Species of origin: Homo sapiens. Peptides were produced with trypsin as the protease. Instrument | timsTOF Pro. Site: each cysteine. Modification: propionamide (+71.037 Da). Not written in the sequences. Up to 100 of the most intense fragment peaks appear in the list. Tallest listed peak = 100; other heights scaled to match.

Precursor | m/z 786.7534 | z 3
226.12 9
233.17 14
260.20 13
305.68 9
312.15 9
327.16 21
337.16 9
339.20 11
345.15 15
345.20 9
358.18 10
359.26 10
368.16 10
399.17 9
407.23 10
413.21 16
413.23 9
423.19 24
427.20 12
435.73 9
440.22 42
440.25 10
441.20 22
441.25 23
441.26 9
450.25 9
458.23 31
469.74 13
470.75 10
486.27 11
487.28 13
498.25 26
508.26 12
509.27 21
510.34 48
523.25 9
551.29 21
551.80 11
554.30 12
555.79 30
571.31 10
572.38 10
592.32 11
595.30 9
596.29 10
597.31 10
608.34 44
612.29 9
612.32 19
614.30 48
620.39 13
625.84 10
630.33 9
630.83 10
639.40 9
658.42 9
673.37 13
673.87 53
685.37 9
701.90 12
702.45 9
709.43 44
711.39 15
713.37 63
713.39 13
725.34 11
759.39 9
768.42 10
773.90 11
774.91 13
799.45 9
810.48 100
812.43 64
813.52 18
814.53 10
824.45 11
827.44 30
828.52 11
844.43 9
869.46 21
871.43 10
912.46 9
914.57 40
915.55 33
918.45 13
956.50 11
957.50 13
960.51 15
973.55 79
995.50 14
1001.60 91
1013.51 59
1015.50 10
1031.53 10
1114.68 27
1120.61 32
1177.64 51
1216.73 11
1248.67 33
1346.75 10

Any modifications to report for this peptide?
None to report.

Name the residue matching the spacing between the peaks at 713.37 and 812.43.
The gap amounts to 99.06; the matching residue is valine (V) at residue mass 99.07.

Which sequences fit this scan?
TPQICVVGSGPAGFYTAQHLLK (98%)

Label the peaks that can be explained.
260.20	y2
510.34	y4
709.43	y6
810.48	y7
973.55	y8
487.28	y8^2
1120.61	y9
1177.64	y10
1248.67	y11
673.37	y12^2
773.90	y15^2
327.16	b3
440.25	b4
614.30	b5
713.37	b6
812.43	b7
869.46	b8
956.50	b9
1013.51	b10
551.80	y9-H2O^2
596.29	b5-H2O
995.50	b10-H2O
685.37	a6
337.16	int. AQH
339.20	int. PQI
368.16	int. GFY
450.25	int. AQHL
612.32	int. PQICV
711.39	int. PQICVV
957.50	b9 13C

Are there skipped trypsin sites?
No site was missed.

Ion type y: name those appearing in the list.
y2, y4, y6, y7, y8, y9, y10, y11, y12 and y15.

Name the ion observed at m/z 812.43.
Ion b7 is the peak at m/z 812.43: the first 7 residues (TPQICVV), charge 1+.

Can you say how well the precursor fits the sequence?
Calc. m/z 786.7473, error +7.7 ppm.